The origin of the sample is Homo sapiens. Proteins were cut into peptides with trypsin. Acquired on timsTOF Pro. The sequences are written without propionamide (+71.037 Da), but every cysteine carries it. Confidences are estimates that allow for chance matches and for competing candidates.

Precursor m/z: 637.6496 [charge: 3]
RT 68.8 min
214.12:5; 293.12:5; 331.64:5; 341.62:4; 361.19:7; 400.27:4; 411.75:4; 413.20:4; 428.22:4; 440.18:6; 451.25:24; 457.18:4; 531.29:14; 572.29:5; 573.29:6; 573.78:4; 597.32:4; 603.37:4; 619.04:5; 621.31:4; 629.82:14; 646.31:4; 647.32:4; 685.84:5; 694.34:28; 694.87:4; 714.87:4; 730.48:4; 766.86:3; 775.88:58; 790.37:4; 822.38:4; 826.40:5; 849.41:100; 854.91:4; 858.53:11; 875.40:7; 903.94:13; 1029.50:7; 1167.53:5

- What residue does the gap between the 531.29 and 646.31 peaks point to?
  Gap: 115.02 | Match: aspartate (D) | Residue mass: 115.03

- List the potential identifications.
  NVFYELEDVRDIQDR
Match probability: 99%

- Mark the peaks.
  531.29 y4, 646.31 y5, 451.25 y7²⁺, 573.29 y9²⁺, 629.82 y10²⁺, 694.34 y11²⁺, 775.88 y12²⁺, 849.41 y13²⁺, 214.12 b2, 361.19 b3, 621.31 y10-NH3²⁺, 685.84 y11-NH3²⁺, 293.12 int YE, 440.18 int FYE

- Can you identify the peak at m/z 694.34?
  m/z 694.34 is assigned as y11²⁺, that is, the last 11 residues (ELEDVRDIQDR), charge 2+.